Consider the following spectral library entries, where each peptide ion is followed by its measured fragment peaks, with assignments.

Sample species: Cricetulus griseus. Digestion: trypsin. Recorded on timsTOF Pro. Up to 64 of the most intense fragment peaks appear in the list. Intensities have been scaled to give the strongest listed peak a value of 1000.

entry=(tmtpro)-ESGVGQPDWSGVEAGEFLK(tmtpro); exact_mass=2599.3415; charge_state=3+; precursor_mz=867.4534
|| mz || Intensity || Annotation ||
|| 120.082 || 111 || imm. F ||
|| 145.069 || 40 ||  ||
|| 155.087 || 33 ||  ||
|| 159.093 || 513 || imm. W ||
|| 173.116 || 48 ||  ||
|| 185.089 || 63 ||  ||
|| 187.080 || 31 ||  ||
|| 213.089 || 65 ||  ||
|| 253.243 || 433 ||  ||
|| 255.250 || 466 ||  ||
|| 257.252 || 741 ||  ||
|| 259.251 || 914 ||  ||
|| 263.276 || 676 ||  ||
|| 265.284 || 692 ||  ||
|| 281.161 || 33 ||  ||
|| 285.144 || 43 ||  ||
|| 311.160 || 36 ||  ||
|| 313.128 || 67 ||  ||
|| 339.128 || 28 ||  ||
|| 361.152 || 29 ||  ||
|| 371.175 || 33 ||  ||
|| 399.169 || 52 || PDW internal ||
|| 451.324 || 203 || y1 ||
|| 453.327 || 28 ||  ||
|| 459.330 || 35 ||  ||
|| 515.225 || 34 ||  ||
|| 543.220 || 54 || PDWSG internal ||
|| 564.401 || 145 || y2 ||
|| 578.312 || 79 || b3 ||
|| 614.291 || 48 ||  ||
|| 616.814 || 47 ||  ||
|| 630.278 || 34 ||  ||
|| 630.819 || 102 ||  ||
|| 642.287 || 34 || PDWSGV internal ||
|| 649.381 || 41 || a4 ||
|| 665.326 || 36 ||  ||
|| 674.334 || 56 ||  ||
|| 677.378 || 197 || b4 ||
|| 684.822 || 36 ||  ||
|| 711.471 || 250 || y3 ||
|| 734.397 || 82 || b5 ||
|| 743.366 || 35 ||  ||
|| 760.369 || 32 ||  ||
|| 771.334 || 78 ||  ||
|| 834.463 || 91 || a6 ||
|| 840.510 || 88 || y4 ||
|| 842.366 || 43 ||  ||
|| 860.513 || 53 ||  ||
|| 861.444 || 53 || precursor-H2O+++ ||
|| 862.459 || 1000 || b6 ||
|| 897.539 || 384 || y5 ||
|| 956.415 || 32 ||  ||
|| 968.573 || 139 || y6 ||
|| 1060.586 || 30 ||  ||
|| 1074.536 || 102 || b8 ||
|| 1097.612 || 127 || y7 ||
|| 1219.618 || 33 ||  ||
|| 1260.633 || 41 || b9 ||
|| 1321.764 || 59 ||  ||
|| 1386.656 || 102 || b11-H2O ||
|| 1406.659 || 45 ||  ||
|| 1526.810 || 30 || y11 ||
|| 1631.789 || 53 ||  ||
|| 1738.902 || 144 || y13 ||
Assignment confidence: 99%